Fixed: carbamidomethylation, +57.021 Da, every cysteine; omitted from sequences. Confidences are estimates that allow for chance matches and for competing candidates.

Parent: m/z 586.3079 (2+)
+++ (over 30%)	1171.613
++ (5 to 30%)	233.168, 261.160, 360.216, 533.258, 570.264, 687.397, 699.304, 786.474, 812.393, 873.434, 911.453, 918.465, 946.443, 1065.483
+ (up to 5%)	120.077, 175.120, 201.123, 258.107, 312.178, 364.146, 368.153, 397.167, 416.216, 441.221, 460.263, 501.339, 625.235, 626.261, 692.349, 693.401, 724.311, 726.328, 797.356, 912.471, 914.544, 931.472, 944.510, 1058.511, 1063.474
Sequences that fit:
  LFVLEEEHR - confident, 99%
Mods: none
Calculated monoisotopic mass: 1170.6033 Da
Explained intensity: 59%
Backbone bonds with an ion: 8 of 8
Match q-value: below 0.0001
Order not fixed by the main ion series: none
Fragment assignments: y_1 +R (175.120); y_2 +H (312.178); y_3 +E (441.221); y_4 +E (570.264); y_5 +E (699.304); y_6 +L (812.393); y_7 +V (911.453); y_8 +F (1058.511); b_2 +LF (261.160); a_2 (233.168); prec (1171.613)

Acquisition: The protease used was trypsin.